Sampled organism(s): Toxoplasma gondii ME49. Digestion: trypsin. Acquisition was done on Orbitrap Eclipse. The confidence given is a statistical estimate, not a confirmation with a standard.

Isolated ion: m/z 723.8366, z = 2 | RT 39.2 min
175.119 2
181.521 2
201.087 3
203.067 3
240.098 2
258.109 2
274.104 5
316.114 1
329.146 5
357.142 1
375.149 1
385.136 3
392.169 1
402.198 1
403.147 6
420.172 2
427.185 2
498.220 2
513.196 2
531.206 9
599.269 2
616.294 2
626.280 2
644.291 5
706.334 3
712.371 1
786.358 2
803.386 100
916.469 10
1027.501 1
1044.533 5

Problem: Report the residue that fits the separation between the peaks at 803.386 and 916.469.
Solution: The separation is 113.083, consistent with leucine or isoleucine (L/I) at residue mass 113.084.

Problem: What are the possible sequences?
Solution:
  SDAEQIPGGSIC[+57.0215]GR, secure, 99%

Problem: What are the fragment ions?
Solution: 803.386 [y8], 916.469 [y9], 531.206 [b5], 403.147 [b4], 329.146 [internal-AEQ], 1044.533 [y10], 644.291 [b6], 274.104 [b3], 706.334 [y7], 201.087 [internal-AE], 385.136 [b4-18], 203.067 [b2], 513.196 [b5-18], 616.294 [a6], 786.358 [y8-17], 626.280 [b6-18], 240.098 [internal-EQ-18], 258.109 [internal-EQ], 175.119 [y1], 402.198 [y8^2], 375.149 [y3-17], 1027.501 [y10-17], 392.169 [y3], 316.114 [internal-DAE]